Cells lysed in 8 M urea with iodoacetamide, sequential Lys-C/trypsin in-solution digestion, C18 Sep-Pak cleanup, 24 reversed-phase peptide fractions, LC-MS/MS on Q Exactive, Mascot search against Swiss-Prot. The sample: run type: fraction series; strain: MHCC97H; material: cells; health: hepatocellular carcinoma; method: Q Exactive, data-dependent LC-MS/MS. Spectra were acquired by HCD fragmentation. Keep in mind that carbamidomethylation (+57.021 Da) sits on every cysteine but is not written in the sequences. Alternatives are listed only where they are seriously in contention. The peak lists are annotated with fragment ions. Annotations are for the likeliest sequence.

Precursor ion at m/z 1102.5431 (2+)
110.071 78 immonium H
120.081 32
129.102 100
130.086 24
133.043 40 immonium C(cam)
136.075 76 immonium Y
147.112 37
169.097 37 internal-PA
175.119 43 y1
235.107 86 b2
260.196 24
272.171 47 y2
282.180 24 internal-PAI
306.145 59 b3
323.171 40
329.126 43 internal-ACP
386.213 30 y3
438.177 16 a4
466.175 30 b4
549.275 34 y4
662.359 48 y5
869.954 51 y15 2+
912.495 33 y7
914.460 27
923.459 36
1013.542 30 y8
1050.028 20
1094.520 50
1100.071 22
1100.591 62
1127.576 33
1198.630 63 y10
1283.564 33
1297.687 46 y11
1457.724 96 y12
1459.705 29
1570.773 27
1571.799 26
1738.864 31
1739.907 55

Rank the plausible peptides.
1) YAACPAICVANTHLLYNPR, 99%